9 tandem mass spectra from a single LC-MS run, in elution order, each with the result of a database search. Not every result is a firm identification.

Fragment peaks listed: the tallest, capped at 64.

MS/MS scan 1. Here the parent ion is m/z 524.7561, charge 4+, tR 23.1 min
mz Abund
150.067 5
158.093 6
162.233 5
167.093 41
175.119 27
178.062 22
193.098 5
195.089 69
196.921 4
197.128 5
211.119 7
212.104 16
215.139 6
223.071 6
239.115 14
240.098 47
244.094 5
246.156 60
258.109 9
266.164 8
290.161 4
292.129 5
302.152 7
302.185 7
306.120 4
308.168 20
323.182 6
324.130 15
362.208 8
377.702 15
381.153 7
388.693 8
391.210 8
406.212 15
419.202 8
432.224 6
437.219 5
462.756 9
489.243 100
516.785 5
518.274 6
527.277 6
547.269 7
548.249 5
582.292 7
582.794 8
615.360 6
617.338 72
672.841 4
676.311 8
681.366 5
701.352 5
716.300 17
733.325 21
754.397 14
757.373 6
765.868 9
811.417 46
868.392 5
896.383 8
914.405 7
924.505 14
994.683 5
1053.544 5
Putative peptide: EQLGHEGYQEIGHKGGEAR at M+1
Chance of being right: 99%
Also possible: nothing close
Mods: none
Chemical formula: C88H135N29O31
Precursor neutral mass: 2094.995 Da (M+1 peak)
Fragment ions:
y1 175.119
y2 246.156
y4 432.224
y5 489.243
y6 617.338
y7 754.397
y7^2+ 377.702
y8 811.417
y8^2+ 406.212
y9 924.505
y9^2+ 462.756
y10 1053.544
y10^2+ 527.277
y12^2+ 672.841
y13^2+ 701.352
y14^2+ 765.868
b2 258.109
b8 914.405
y1-NH3 158.093
y10-H2O^2+ 518.274
y11-NH3^2+ 582.794
b2-H2O 240.098
b5-H2O 547.269
b5-NH3 548.249
b6-H2O 676.311
b7-H2O 733.325
b8-H2O 896.383
internal-GH-CO 167.093
internal-GH 195.089
internal-GGE 244.094
internal-HK 266.164
internal-YQ 292.129
internal-GHE-H2O 306.120
internal-GHK 323.182
internal-GHE 324.130
internal-GHEG 381.153

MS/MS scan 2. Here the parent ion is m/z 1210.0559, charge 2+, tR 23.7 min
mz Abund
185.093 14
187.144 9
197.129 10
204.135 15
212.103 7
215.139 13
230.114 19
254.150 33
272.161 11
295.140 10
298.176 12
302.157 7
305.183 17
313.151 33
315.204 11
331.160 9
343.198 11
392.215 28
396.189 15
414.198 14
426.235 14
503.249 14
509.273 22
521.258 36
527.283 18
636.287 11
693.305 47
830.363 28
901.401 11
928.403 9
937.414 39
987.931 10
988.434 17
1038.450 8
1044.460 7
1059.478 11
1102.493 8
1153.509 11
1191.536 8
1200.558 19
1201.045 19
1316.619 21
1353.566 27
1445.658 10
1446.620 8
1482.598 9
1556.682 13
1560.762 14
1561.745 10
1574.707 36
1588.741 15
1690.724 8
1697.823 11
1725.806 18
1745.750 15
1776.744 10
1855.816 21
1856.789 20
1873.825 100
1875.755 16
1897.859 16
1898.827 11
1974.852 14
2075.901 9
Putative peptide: LTGATTPSDEETRASAHGDESTGK at M+1
Chance of being right: 99%
Also possible: nothing close
Mods: none
Chemical formula: C96H156N30O43
Precursor neutral mass: 2418.097 Da (M+1 peak)
Fragment ions:
y2 204.135
y3 305.183
y4 392.215
y5 521.258
y6 636.287
y7 693.305
y8 830.363
y9 901.401
y10 988.434
y11 1059.478
y13 1316.619
y14 1445.658
y15 1574.707
y17 1776.744
y18 1873.825
y18^2+ 937.414
y19 1974.852
y19^2+ 987.931
y20 2075.901
y20^2+ 1038.450
b2 215.139
b3 272.161
b4 343.198
b11 1102.493
b16 1588.741
b17 1725.806
b19 1897.859
y5-H2O 503.249
y15-H2O 1556.682
y18-H2O 1855.816
y18-NH3 1856.789
y18-H2O^2+ 928.403
b2-H2O 197.129
b3-H2O 254.150
b5-H2O 426.235
b6-H2O 527.283
a2 187.144
a4 315.204
a16 1560.762
a17 1697.823
precursor-H2O^2+ 1200.558
precursor-NH3^2+ 1201.045
internal-PS 185.093
internal-TGA-H2O 212.103
internal-TGA 230.114
internal-TGAT 331.160

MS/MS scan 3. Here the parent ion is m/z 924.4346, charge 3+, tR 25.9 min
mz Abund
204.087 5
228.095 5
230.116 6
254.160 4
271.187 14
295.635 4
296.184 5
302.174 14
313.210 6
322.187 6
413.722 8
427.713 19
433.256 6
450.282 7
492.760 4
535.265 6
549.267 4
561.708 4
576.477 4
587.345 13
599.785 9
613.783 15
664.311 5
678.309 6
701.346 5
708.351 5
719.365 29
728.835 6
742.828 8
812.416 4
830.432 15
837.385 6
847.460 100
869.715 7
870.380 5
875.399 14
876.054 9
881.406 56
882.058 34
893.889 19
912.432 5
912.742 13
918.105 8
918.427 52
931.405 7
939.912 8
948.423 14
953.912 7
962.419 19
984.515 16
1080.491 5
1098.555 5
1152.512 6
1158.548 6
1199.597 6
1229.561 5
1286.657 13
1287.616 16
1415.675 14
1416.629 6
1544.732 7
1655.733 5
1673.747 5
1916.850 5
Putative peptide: RRPGGGSGEGWEEESTNHPYHFRK at M+1
Chance of being right: 99%
Also possible: nothing close
Mods: none
Chemical formula: C119H172N40O38
Precursor neutral mass: 2770.282 Da (M+1 peak)
Fragment ions:
y3 450.282
y4 587.345
y6 847.460
y7 984.515
y7^2+ 492.760
y8 1098.555
y9 1199.597
y10 1286.657
y11 1415.675
y11^2+ 708.351
y12 1544.732
y13 1673.747
y13^2+ 837.385
y15 1916.850
y20^2+ 1152.512
y22^2+ 1229.561
b2 313.210
b9^2+ 427.713
b11^2+ 549.267
b12^2+ 613.783
b13^2+ 678.309
b14^2+ 742.828
b17^2+ 893.889
b18^2+ 962.419
y3-NH3 433.256
y6-NH3 830.432
b2-NH3 296.184
b11-NH3 1080.491
b16-NH3 1655.733
b18-NH3^2+ 953.912
precursor-H2O^3+ 918.105
precursor-NH3^3+ 918.427
internal-RP 254.160
internal-PYHFR 701.346

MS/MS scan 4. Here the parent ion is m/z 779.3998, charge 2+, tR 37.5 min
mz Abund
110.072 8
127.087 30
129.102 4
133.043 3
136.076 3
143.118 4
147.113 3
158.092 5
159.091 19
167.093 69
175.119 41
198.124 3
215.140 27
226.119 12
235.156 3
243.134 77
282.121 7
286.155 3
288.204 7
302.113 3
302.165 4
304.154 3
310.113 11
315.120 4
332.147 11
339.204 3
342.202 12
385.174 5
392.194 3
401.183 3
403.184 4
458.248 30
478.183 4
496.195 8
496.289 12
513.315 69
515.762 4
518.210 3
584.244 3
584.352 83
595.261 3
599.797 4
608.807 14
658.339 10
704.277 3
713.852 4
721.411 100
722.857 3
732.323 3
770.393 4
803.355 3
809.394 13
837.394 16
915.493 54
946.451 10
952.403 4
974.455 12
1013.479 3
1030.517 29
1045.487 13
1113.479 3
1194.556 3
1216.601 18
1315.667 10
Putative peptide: IEVWDH[Carbamidomethyl]HAPQLR
Chance of being right: 75%
Also possible: something unlisted 25%
Precursor neutral mass: 1556.785 Da
Fragment ions:
y1 175.119
y2 288.204
y4 513.315
y5 584.352
y6 721.411
y7 915.493
y7^2+ 458.248
y8 1030.517
y8^2+ 515.762
y9 1216.601
y9^2+ 608.807
y10 1315.667
y10^2+ 658.339
y11^2+ 722.857
b2 243.134
b3 342.202
b6 837.394
b7 974.455
b8 1045.487
y1-NH3 158.092
y4-NH3 496.289
y9-H2O^2+ 599.797
y11-H2O^2+ 713.852
a2 215.140
a6 809.394
a7 946.451
precursor-H2O^2+ 770.393
internal-PQ-CO 198.124
internal-PQ 226.119
internal-DH[Carbamidomethyl]-CO 282.121
internal-VW 286.155
internal-WD 302.113
internal-H[Carbamidomethyl]H-CO 304.154
internal-DH[Carbamidomethyl] 310.113
internal-H[Carbamidomethyl]H 332.147
internal-PQL 339.204
internal-VWD 401.183
internal-H[Carbamidomethyl]HA 403.184
internal-WDH[Carbamidomethyl] 496.195
internal-DH[Carbamidomethyl]HA 518.210
internal-VWDH[Carbamidomethyl] 595.261
imm(H) 110.072
imm(W) 159.091

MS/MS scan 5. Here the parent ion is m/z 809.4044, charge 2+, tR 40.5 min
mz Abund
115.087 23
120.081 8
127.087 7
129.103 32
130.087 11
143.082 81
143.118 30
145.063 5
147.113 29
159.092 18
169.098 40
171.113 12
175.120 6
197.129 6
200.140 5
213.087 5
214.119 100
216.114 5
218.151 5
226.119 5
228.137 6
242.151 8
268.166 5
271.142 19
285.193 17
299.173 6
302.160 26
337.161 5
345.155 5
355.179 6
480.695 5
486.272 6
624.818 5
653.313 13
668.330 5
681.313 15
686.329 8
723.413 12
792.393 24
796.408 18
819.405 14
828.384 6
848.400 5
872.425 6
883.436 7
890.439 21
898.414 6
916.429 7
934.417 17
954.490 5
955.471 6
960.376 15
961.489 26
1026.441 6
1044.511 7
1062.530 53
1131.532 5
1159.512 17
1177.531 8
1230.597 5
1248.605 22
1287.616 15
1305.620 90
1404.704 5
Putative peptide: AAAVGWTAAH[Carbamidomethyl]FTTEK
Chance of being right: 50%
Also possible: AAAVGWTAAHFTTE[Carbamidomethyl]K 20%; something unlisted 30%
Too few site-determining ions to place the modification firmly.
Precursor neutral mass: 1616.794 Da
Fragment ions, assuming the first:
y1 147.113
y6 819.405
y7 890.439
y8 961.489
y9 1062.530
y10 1248.605
y11 1305.620
y11^2+ 653.313
y12 1404.704
b2 143.082
b3 214.119
y1-H2O 129.103
y1-NH3 130.087
y7-H2O 872.425
y9-H2O 1044.511
y10-H2O 1230.597
y11-H2O 1287.616
a2 115.087
internal-AV-CO 143.118
internal-AV 171.113
internal-AVG 228.137
internal-AAV 242.151
internal-AAVG 299.173
internal-AAH[Carbamidomethyl] 337.161
internal-GWT 345.155
imm(F) 120.081
imm(W) 159.092

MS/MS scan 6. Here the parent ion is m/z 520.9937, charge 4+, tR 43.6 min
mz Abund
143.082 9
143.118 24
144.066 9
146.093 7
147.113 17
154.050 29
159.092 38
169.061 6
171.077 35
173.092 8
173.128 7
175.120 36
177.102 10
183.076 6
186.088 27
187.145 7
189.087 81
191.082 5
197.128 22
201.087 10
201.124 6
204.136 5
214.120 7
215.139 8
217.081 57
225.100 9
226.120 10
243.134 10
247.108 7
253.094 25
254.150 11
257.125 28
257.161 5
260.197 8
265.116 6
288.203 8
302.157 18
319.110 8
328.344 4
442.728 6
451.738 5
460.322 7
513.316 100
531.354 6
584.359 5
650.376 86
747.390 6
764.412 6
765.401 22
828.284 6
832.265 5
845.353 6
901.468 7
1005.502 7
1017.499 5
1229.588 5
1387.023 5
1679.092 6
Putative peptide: SEAGQIEYWDHN[Deamidated]HPQLR
Chance of being right: 98%
Also possible: nothing close
Mods: deamidation on N12
Chemical formula: C91H129N27O30
Precursor neutral mass: 2079.946 Da
Fragment ions:
y1 175.120
y2 288.203
y4 513.316
y4^2+ 257.161
y5 650.376
y6 765.401
y7^2+ 451.738
y8 1017.499
b2 217.081
a2 189.087
internal-EA-CO 173.092
internal-EA-H2O 183.076
internal-GQ 186.088
internal-EA 201.087
internal-IE-CO 215.139
internal-DH-CO 225.100
internal-PQ 226.120
internal-IE 243.134
internal-DH 253.094
internal-AGQ 257.125
imm(W) 159.092

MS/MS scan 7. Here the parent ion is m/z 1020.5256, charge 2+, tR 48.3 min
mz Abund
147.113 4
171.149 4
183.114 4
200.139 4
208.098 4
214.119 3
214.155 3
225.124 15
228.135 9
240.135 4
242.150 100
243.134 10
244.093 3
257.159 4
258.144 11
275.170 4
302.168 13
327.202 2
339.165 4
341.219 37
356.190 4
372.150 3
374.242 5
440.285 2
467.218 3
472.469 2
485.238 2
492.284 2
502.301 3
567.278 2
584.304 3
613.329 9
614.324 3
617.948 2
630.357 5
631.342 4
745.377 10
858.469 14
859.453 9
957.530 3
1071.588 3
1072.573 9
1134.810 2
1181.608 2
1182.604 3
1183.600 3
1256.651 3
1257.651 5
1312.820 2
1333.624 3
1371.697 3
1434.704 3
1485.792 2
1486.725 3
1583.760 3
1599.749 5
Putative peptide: IQVVNDNGQN[Deamidated]VLDQQVQK
Chance of being right: 65%
Also possible: IQVVNDN[Deamidated]GQNVLDQQVQK 25%; IQVVNDNGQ[Deamidated]NVLDQQVQK 10%
Too few site-determining ions to place the modification firmly.
Precursor neutral mass: 2039.037 Da
Fragment ions, assuming the first:
y1 147.113
y2 275.170
y3 374.242
y4 502.301
y5 630.357
y6 745.377
y7 858.469
y8 957.530
y9 1072.573
y11 1257.651
y12 1371.697
y13 1486.725
b2 242.150
b3 341.219
b4 440.285
y2-H2O 257.159
y2-NH3 258.144
y5-NH3 613.329
y10-H2O 1182.604
y10-NH3 1183.600
y14-NH3 1583.760
b2-NH3 225.124
a2 214.155
internal-QV-CO 200.139
internal-VN 214.119
internal-QV 228.135
internal-QN[Deamidated] 244.093
internal-QVV 327.202
internal-DQQ 372.150
internal-LDQQ 485.238

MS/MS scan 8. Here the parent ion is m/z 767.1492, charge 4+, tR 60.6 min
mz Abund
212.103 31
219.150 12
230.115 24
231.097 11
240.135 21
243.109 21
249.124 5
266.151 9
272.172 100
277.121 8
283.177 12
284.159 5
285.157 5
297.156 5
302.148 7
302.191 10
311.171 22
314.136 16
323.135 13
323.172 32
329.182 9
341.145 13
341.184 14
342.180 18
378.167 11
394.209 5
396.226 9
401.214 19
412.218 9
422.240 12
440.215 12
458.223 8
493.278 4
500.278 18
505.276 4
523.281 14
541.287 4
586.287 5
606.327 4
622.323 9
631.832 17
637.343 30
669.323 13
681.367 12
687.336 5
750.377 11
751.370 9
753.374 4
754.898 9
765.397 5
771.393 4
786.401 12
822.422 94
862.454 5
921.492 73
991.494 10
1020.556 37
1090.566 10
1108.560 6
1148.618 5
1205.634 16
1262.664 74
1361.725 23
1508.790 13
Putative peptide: GATVEQTVPAATVTTEFVGGQVVGQHVEPR at M+1
Chance of being right: 99%
Also possible: nothing close
Mods: none
Chemical formula: C133H214N38O45
Precursor neutral mass: 3064.568 Da (M+1 peak)
Fragment ions:
y2 272.172
y3 401.214
y4 500.278
y5 637.343
y6 765.397
y7 822.422
y8 921.492
y9 1020.556
y10 1148.618
y11 1205.634
y12 1262.664
y12^2+ 631.832
y13 1361.725
y13^2+ 681.367
y14 1508.790
y14^2+ 754.898
b3 230.115
b4 329.182
b5 458.223
b6 586.287
b7 687.336
b8 786.401
b3-H2O 212.103
b4-H2O 311.171
b5-H2O 440.215
b7-H2O 669.323
b12-H2O 1108.560
internal-TE 231.097
internal-PAA 240.135
internal-GGQ 243.109
internal-EF-CO 249.124
internal-EF 277.121
internal-GQV 285.157
internal-PAAT 341.184
internal-VGGQ 342.180
internal-TEF 378.167

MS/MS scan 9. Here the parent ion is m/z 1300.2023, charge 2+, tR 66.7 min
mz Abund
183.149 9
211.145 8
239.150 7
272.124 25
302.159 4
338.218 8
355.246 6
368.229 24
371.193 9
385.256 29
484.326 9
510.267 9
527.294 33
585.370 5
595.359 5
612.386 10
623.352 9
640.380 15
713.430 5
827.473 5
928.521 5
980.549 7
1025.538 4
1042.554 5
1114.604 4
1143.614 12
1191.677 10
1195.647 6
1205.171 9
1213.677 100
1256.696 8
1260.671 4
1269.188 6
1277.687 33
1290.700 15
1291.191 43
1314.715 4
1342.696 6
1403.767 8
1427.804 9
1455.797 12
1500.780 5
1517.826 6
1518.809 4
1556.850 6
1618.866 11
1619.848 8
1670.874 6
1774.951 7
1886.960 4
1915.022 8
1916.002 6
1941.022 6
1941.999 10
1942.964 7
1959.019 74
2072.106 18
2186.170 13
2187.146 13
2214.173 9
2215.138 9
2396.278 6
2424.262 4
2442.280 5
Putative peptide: GDVVRIPSGVTNFITNTNQTVPLR at M+1
Chance of being right: 99%
Also possible: nothing close
Mods: none
Chemical formula: C113H188N34O36
Precursor neutral mass: 2598.390 Da (M+1 peak)
Fragment ions:
y3 385.256
y4 484.326
y5 585.370
y6 713.430
y7 827.473
y8 928.521
y9 1042.554
y10 1143.614
y11 1256.696
y12 1403.767
y13 1517.826
y14 1618.866
y16 1774.951
y18 1959.019
y19 2072.106
y20^2+ 1114.604
y22^2+ 1213.677
b3 272.124
b4 371.193
b5 527.294
b6 640.380
b10 980.549
b12 1195.647
b13 1342.696
b14 1455.797
b15 1556.850
b16 1670.874
b21 2214.173
b23 2424.262
y3-NH3 368.229
y9-NH3 1025.538
y13-NH3 1500.780
y18-H2O 1941.022
y18-NH3 1941.999
y22-NH3^2+ 1205.171
b5-NH3 510.267
b6-NH3 623.352
a6 612.386
a13 1314.715
a14 1427.804
a21 2186.170
precursor-H2O^2+ 1290.700
precursor-NH3^2+ 1291.191
internal-IP-CO 183.149
internal-IP 211.145
internal-VVR 355.246

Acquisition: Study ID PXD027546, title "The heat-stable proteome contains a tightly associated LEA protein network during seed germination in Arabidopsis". Species sampled: Arabidopsis thaliana. Recorded for this sample: strain: Col-0; genotype: wild type; extract: heat-stable protein fraction. Proteolysis: trypsin. Spectra were acquired by HCD fragmentation; the instrument was Q Exactive HF.